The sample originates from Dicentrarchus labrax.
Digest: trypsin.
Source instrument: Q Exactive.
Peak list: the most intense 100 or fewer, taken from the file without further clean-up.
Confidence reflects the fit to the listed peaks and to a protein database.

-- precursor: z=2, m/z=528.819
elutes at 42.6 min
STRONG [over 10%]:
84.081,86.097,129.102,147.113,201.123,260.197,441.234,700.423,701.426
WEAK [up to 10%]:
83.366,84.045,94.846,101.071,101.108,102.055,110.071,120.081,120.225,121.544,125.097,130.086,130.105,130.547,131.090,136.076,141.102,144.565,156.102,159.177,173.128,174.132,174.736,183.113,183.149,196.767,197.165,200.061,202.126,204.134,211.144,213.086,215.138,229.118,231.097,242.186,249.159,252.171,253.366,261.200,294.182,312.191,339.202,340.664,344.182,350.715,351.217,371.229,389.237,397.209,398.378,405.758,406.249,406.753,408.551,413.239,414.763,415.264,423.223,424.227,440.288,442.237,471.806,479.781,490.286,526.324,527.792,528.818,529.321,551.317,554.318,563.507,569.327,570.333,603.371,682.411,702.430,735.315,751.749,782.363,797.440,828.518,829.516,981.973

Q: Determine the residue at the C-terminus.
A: K = lysine.

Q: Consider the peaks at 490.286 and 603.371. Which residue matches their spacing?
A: The match is leucine or isoleucine (L/I): gap 113.085, residue mass 113.084.

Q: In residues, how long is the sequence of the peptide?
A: It has 9 residues.

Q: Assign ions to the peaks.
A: 147.113 = y1+ | 260.197 = y2+ | 389.237 = y3+ | 490.286 = y4+ | 603.371 = y5+ | 700.423 = y6+ | 350.715 = y6++ | 828.518 = y7+ | 414.763 = y7++ | 229.118 = b2+ | 797.440 = b7+ | 129.102 = y1-H2O+ | 130.086 = y1-NH3+ | 242.186 = y2-H2O+ | 371.229 = y3-H2O+ | 682.411 = y6-H2O+ | 405.758 = y7-H2O++ | 406.249 = y7-NH3++ | 339.202 = b3-H2O+ | 201.123 = a2+ | 528.818 = precursor++ | 183.149 = int(PI-CO) | 211.144 = int(PI) | 213.086 = int(TE-H2O) | 215.138 = int(IT) | 231.097 = int(TE) | 294.182 = int(PIT-H2O) | 312.191 = int(PIT) | 344.182 = int(ITE) | 440.288 = int(KPIT) | 441.234 = int(PITE) | 554.318 = int(PITEI) | 84.045 = immonium E-H2O | 84.081 = immonium K-NH3 | 86.097 = immonium L/I | 101.108 = immonium K | 102.055 = immonium E | 130.105 = y1-H2O+ iso1 | 131.090 = y1-NH3+ iso1 | 202.126 = a2+ iso1 | 261.200 = y2+ iso1 | 351.217 = y6++ iso1 | 406.753 = y7-NH3++ iso1 | 415.264 = y7++ iso1 | 442.237 = int(PITE) iso1 | 529.321 = precursor++ iso1 | 701.426 = y6+ iso1 | 702.430 = y6+ iso2 | 829.516 = y7+ iso1

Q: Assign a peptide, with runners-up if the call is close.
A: DIKPITEIK [very high]

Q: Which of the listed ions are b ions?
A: b2 and b7.

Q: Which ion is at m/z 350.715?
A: m/z 350.715: y6++, the last 6 residues (PITEIK), charge 2+.

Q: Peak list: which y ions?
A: y1, y2, y3, y4, y5, y6 and y7.